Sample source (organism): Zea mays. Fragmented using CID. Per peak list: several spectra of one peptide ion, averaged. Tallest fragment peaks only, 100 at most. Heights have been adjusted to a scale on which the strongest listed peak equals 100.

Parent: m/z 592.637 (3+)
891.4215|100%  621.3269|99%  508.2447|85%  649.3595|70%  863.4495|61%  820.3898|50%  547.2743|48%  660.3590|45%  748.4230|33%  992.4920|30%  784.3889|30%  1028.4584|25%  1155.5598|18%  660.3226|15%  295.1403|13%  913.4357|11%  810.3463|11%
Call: HIQEIYEDVNAFGLK (prob. 0.90)
Molecular formula: C81H122N20O25 | Calculated monoisotopic mass: 1774.8890 Da | Bond coverage: 6 of 14 | Order not shown by the fragments: H1-E4, N10-K15
Marked peaks: b5 at 621.3269; b4 at 508.2447; y6 at 649.3595; y8 at 863.4495; y7 at 748.4230; y9 at 992.4920; b6 at 784.3889; b8 at 1028.4584; y10 at 1155.5598; b7 at 913.4357